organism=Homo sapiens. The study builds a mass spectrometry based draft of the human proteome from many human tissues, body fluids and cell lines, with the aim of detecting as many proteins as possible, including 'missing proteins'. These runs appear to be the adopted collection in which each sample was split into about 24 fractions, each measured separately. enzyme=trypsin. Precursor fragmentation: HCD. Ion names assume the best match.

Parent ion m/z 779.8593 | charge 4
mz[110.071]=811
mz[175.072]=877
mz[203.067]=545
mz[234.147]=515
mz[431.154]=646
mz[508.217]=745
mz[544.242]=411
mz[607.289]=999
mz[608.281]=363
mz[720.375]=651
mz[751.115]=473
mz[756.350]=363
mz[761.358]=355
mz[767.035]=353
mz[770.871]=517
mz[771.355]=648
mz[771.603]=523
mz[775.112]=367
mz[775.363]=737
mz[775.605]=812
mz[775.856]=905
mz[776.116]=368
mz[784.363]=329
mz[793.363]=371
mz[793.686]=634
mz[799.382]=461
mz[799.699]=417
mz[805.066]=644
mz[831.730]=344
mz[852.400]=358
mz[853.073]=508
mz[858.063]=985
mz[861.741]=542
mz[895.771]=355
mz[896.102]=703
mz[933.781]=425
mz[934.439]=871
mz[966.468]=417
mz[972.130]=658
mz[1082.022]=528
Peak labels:
imm H	110.071
a2	175.072
b2	203.067
y2	234.147
b4	431.154
y4	508.217
b5	544.242
y5	607.289
b10++	608.281
y6	720.375
p-H2O++++	775.363
p-NH3++++	775.605
p-NH3++++ isotope	775.856
b13-H2O++	799.382
b21+++	799.699
y21+++	805.066
y23+++	896.102
y25+++	972.130
y19++	1082.022
Peptide call: DSNNLC[+57.0215]LHFNPRFN[+0.9840]AHGDANTIVC[+57.0215]NSK (confidence 30%); or DSNNLC[+57.0215]LHFNPRFNAHGDANTIVC[+57.0215]NSK selected as M+1 (confidence 20%); or DSNNLC[+57.0215]LHFN[+0.9840]PRFNAHGDANTIVC[+57.0215]NSK (confidence 20%); or DSNNLC[+57.0215]LHFNPRFNAHGDAN[+0.9840]TIVC[+57.0215]NSK (confidence 15%)
Species: Homo sapiens | Precursor neutral mass: 3115.408 Da